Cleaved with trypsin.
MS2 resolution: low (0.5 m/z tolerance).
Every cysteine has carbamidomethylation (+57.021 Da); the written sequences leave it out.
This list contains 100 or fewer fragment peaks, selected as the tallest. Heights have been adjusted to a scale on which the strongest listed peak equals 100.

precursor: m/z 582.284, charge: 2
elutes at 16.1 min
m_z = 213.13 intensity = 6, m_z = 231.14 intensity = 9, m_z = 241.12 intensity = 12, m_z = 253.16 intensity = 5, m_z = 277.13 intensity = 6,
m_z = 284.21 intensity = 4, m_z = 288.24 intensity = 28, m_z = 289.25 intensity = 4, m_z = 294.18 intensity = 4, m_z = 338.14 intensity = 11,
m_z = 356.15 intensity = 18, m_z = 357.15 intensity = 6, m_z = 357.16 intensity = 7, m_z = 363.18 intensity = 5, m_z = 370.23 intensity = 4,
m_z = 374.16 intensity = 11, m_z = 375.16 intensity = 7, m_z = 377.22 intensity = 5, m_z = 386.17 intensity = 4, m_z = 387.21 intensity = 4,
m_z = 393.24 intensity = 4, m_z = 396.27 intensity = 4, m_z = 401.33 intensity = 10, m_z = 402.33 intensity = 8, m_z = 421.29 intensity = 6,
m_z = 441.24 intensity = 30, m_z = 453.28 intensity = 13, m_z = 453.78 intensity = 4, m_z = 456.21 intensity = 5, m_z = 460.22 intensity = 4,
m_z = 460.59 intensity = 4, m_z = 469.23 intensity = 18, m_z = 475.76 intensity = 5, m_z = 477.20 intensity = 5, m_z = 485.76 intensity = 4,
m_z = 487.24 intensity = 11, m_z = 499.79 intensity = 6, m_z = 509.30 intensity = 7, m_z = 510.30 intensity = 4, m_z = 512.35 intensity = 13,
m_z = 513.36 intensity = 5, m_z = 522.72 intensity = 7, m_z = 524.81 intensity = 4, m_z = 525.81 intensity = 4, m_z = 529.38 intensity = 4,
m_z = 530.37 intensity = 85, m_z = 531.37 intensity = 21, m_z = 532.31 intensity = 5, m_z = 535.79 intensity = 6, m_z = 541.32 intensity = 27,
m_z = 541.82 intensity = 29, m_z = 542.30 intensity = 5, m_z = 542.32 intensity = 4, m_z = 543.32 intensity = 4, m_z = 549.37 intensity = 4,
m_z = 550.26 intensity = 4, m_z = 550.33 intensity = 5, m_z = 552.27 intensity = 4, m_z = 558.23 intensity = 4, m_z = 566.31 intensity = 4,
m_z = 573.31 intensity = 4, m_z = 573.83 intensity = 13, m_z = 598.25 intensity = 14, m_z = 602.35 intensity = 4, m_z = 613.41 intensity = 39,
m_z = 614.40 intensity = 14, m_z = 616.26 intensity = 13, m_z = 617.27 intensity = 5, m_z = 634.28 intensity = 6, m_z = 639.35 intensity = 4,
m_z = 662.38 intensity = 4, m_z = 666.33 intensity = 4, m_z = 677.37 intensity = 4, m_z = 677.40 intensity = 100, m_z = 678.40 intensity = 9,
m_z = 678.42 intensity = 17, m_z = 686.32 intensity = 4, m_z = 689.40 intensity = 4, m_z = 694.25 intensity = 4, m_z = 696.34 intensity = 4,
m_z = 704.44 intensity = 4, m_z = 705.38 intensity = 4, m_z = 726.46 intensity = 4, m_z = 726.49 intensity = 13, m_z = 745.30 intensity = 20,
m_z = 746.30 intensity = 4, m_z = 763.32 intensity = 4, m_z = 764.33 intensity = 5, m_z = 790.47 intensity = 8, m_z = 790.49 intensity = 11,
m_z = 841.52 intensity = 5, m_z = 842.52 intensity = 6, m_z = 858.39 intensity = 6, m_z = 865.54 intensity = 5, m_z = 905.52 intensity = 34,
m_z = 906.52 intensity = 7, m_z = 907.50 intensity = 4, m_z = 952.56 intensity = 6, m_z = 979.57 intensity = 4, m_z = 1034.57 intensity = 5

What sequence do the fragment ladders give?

Precursor: m/z 582.284; charge: 2+; neutral mass: 1162.553 Da.

y ladder from the C-terminus, baseline water + proton = 19.018:
y2 288.24: +269.22 = a gap consistent with L/I + R
y3 401.33: +113.09 = L/I
y4 530.37: +129.04 = E
y5 677.40: +147.03 = maybe F, or M(+15.99)
y6 790.49: +113.09 = L/I
y7 905.52: +115.03 = D
y8 1034.57: +129.05 = E
MH+ - last y ion: 128.99 = E

b ladder, read from the N-terminal end, beginning with a proton (1.007):
b? 374.16: +373.15 = a gap, left open
b? 487.24: +113.08 = L/I
b? 634.28: +147.04 = maybe F, or M(+15.99)
b? 763.32: +129.04 = E
From the final b ion to the whole peptide (MH+ minus water): 382.23 = a gap, left open

Result: EEDL(147.04 Da)EL(269.22 Da), incomplete where a mass is shown. Each L may be isoleucine.

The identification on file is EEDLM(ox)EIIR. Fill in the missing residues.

M(ox) weighs 147.035, for the gap of 147.04.
IR weighs 269.185, for the gap of 269.22.
The peptide's calculated mass is 1162.554 Da.

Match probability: 99%
Explained peaks:
677.40 → y5
530.37 → y4
905.52 → y7
288.24 → y2
531.37 → y4+i
745.30 → b6-H2O
356.15 → b3-H2O
469.23 → b4-H2O
453.28 → y7^2
512.35 → y4-H2O
616.26 → b5-H2O
241.12 → b2-H2O
374.16 → b3
487.24 → b4
790.49 → y6
401.33 → y3
231.14 → a2
678.40 → y5+i
906.52 → y7+i
634.28 → b5
858.39 → b7-H2O
357.15 → b3-H2O+i
1034.57 → y8
617.27 → b5-H2O+i
746.30 → b6-H2O+i
763.32 → b6